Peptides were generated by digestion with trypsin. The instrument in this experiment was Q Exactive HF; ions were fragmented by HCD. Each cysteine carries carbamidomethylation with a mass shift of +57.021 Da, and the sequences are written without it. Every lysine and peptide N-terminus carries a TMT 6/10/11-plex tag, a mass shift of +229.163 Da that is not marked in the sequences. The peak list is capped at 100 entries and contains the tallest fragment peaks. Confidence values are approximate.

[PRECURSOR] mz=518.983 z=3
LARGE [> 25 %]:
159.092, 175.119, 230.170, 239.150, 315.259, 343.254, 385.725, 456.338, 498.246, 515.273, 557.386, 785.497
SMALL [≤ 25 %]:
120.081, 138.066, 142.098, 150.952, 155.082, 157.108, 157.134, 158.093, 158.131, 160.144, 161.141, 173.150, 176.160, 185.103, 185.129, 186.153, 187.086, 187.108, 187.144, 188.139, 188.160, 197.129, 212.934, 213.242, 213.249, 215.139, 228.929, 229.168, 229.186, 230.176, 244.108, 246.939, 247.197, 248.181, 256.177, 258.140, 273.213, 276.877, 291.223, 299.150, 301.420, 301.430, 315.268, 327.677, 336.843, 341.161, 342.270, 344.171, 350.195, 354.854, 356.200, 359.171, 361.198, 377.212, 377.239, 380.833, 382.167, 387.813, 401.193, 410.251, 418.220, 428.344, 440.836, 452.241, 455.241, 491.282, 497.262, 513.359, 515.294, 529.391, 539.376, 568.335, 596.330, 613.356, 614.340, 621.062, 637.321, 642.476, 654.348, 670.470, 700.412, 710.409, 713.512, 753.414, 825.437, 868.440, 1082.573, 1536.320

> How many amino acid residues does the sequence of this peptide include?
Length: 11 residues.

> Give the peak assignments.
y1: 175.119
y2: 361.198
y3: 418.220
y4: 515.273
y4^2+: 258.140
y6^2+: 385.725
b1: 343.254
b2: 456.338
b3: 557.386
b4: 670.470
b5: 785.497
y1-H2O: 157.108
y1-NH3: 158.093
y2-NH3: 344.171
y3-NH3: 401.193
y4-H2O: 497.262
y4-NH3: 498.246
y5-NH3: 654.348
y5-NH3^2+: 327.677
y6-NH3: 753.414
y6-NH3^2+: 377.212
y7-NH3: 868.440
y9-NH3: 1082.573
b3-H2O: 539.376
a1: 315.259
a2: 428.344
a3: 529.391
a4: 642.476
internal-PG: 155.082
internal-LT-CO: 187.144
internal-LT-H2O: 197.129
internal-LT: 215.139
internal-GW: 244.108
internal-VR: 256.177
internal-PGW: 341.161
internal-VRPG: 410.251
imm W: 159.092
intact tag: 230.170

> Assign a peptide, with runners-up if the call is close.
ILTIDVRPGWR, 99%

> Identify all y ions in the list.
y1, y2, y3, y4 and y6.